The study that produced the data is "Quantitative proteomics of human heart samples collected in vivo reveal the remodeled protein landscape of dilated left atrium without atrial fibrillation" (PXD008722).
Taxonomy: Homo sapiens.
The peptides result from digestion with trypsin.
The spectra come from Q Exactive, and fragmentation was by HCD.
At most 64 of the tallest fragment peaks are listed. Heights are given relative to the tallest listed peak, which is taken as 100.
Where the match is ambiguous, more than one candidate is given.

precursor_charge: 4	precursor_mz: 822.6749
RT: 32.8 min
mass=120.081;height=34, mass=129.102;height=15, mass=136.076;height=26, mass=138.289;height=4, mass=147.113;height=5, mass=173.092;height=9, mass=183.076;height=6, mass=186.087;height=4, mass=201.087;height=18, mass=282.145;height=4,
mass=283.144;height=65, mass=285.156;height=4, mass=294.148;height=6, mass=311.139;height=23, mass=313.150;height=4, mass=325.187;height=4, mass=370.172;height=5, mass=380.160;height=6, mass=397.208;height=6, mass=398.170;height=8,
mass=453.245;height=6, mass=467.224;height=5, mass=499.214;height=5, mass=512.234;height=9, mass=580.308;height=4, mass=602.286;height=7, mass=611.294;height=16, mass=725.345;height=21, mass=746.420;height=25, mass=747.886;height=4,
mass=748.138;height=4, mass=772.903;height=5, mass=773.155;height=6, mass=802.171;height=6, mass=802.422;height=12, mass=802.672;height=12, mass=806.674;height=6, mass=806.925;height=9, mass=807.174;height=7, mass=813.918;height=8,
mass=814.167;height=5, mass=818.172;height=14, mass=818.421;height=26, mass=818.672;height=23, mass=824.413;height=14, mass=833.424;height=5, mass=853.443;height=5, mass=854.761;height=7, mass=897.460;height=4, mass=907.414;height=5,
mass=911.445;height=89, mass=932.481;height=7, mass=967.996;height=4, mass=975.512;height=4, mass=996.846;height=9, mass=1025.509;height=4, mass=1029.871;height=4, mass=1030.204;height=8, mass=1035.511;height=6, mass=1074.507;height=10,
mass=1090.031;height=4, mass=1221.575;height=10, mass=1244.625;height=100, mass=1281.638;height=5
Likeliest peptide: EAVGQLKPTGKEDTQTLQSLQKENQELM(ox)K
Est. probability: 90%
Competing matches: none in contention
Modified residues: oxidation on M28; Formula: C138H235N39O51S; Monoisotopic mass: 3286.6715 Da; Share of listed intensity explained: 29%; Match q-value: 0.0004; From protein: Nestin (NES, P48681); Neutral mass: 3286.670 Da; Stretches of unproven order: E1-A2, G4-L6, P8-K11, T14-Q15, T16-Q21, E23-L27
Marked peaks: [(147.113, "y1"), (294.148, "y2"), (907.414, "y7"), (1035.511, "y8"), (853.443, "y14^2"), (967.996, "y16^2"), (1025.509, "y17^2"), (1090.031, "y18^2"), (1281.638, "y22^2"), (854.761, "y22^3"), (897.460, "y23^3"), (996.846, "y26^3"), (747.886, "y26^4"), (1029.871, "y27^3"), (201.087, "b2"), (129.102, "y1-H2O"), (183.076, "b2-H2O"), (282.145, "b3-H2O"), (467.224, "b5-H2O"), (580.308, "b6-H2O"), (833.424, "b16-H2O^2"), (173.092, "a2"), (806.674, "precursor-CH4SO^4"), (818.172, "precursor-H2O^4"), (818.421, "precursor-NH3^4"), (748.138, "y26^4 iso1"), (806.925, "precursor-CH4SO^4 iso1"), (807.174, "precursor-CH4SO^4 iso2"), (818.672, "precursor-NH3^4 iso1"), (1030.204, "y27^3 iso1")]